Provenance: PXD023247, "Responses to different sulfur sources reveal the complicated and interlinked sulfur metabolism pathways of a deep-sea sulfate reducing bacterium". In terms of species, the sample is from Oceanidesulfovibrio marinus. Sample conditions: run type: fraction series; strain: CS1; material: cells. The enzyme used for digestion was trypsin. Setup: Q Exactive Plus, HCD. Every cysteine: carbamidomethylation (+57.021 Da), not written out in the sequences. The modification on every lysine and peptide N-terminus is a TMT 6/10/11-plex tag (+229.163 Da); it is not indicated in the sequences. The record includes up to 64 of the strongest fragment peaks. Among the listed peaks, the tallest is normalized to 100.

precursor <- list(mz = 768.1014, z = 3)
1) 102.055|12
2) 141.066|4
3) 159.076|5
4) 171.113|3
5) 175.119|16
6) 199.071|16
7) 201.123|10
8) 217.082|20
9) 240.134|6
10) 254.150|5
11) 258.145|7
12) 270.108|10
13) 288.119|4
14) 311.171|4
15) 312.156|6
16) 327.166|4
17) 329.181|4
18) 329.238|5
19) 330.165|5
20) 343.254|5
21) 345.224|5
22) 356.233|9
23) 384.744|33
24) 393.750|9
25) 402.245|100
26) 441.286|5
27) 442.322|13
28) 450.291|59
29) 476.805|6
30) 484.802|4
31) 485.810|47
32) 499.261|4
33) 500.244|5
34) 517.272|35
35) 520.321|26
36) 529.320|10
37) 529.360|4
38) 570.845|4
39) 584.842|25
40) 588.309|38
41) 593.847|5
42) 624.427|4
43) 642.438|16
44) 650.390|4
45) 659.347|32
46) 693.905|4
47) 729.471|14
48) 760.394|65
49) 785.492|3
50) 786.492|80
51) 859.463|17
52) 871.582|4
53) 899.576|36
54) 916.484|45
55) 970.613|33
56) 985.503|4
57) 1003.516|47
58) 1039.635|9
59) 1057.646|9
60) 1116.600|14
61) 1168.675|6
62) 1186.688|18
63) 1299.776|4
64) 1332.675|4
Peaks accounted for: 402.25 y4, 786.49 b6, 760.39 y8, 1003.52 y11, 916.48 y10, 588.31 y6, 899.58 b7, 517.27 y5, 970.61 b8, 659.35 y7, 217.08 internal-SE, 1186.69 b10, 859.46 y9, 642.44 b4, 175.12 y1, 199.07 internal-SE-H2O, 729.47 b5, 1116.60 y12, 442.32 b2, 102.06 immonium E, 201.12 internal-SL, 270.11 internal-ASE-H2O, 1057.65 b9, 1039.64 b9-H2O, 258.15 internal-LSG, 240.13 internal-LSG-H2O, 1168.68 b10-H2O, 312.16 internal-SEL-H2O, 330.17 internal-SEL, 500.24 y5-NH3, 343.25 b1, 345.22 y3, 159.08 internal-AS, 1332.68 y14, 871.58 a7, 624.43 b4-H2O, 985.50 y11-H2O, 329.18 internal-SGLA, 1299.78 b11, 529.36 b3, 141.07 internal-AS-H2O, 288.12 internal-ASE, 171.11 internal-GL
Proposed peptide: LVSLSGLASELSGVTAAN[+0.9840]GGLR
Confidence in the match: 0.99
Other candidates: none
Mods: deamidation on N18
Chemical formula: C96[13C]4H173N26[15N]O34
Theoretical neutral mass: 2301.2743 Da
Error: +3.5 ppm
Share of listed intensity explained: 74%
Cleavages seen: 20 of 21
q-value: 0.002
From protein: Xanthine dehydrogenase family protein subunit M (DQK91_14280, A0A6P1ZIL5)
Precursor neutral mass: 2301.282 Da